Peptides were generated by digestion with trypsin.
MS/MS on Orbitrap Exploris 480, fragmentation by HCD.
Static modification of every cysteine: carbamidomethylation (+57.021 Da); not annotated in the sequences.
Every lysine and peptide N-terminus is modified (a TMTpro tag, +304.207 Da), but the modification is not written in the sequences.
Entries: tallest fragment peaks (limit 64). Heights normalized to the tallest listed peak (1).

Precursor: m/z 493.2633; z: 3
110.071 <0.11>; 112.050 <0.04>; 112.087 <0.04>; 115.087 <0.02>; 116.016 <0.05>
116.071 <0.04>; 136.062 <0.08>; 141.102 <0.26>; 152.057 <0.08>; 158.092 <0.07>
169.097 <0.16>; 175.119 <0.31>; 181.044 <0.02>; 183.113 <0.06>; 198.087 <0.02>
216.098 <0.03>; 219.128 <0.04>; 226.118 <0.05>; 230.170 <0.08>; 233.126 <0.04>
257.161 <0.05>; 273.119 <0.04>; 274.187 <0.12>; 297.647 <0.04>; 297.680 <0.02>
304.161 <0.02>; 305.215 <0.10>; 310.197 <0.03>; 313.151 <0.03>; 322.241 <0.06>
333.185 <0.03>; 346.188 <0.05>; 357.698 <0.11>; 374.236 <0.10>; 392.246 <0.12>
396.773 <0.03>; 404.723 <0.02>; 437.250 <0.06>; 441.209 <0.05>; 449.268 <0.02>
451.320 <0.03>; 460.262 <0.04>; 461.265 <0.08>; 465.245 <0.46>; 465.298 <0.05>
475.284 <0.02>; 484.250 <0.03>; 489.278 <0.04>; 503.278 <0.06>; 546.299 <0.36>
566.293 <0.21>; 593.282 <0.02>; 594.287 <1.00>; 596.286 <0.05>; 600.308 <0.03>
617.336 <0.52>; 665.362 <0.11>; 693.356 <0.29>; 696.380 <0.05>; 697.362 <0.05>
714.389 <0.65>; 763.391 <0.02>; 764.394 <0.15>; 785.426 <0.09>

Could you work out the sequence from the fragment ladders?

Precursor: m/z 493.2633; charge: 3+; neutral mass: 1476.768 Da.

Reading from the C-terminal end, the y series starts at water plus a proton (19.018):
y1 175.119: +156.101 = R
y2 274.187: +99.068 = V
y4 489.278: +215.091 = a gap (could be N + T, or Q + S, in either order)
y5 546.299: +57.021 = G
y6 617.336: +71.037 = A
y7 714.389: +97.053 = P
y8 785.426: +71.037 = A
From the last y ion to the whole peptide (MH+): 692.35 = a gap, left open

b series from the N-terminal end, starting value H+ (1.007):
b1 465.245: +464.238 = C(+57.02) with the terminal +304.21
b2 594.287: +129.042 = E
b3 693.356: +99.069 = V
b4 764.394: +71.038 = A

That gives CEVAPAG(215.091 Da)VR; these steps do not settle the rest.

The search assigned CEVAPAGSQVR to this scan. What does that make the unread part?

Gap 215.091 -> SQ (215.091)
Whole peptide: calculated 1476.768 Da, measured 1476.768.

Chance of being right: 0.99
Fragment matches:
b2 594.287
y7 714.389
y6 617.336
b1 465.245
y5 546.299
y1 175.119
b3 693.356
int(AP-CO) 141.102
a2 566.293
int(AP) 169.097
b4 764.394
y2 274.187
y7 2+ 357.698
a3 665.362
cleaved tag 305.215
y8 785.426
y1-NH3 158.092
a1 437.250
y2-NH3 257.161
int(PAGSQ) 441.209
y7-NH3 697.362
y7-H2O 696.380
int(PAG) 226.118
y4 489.278
immonium R-NH3 112.087
int(GSQ) 273.119
int(SQ) 216.098
int(PAGS) 313.151
y6-NH3 600.308
int(SQ-H2O) 198.087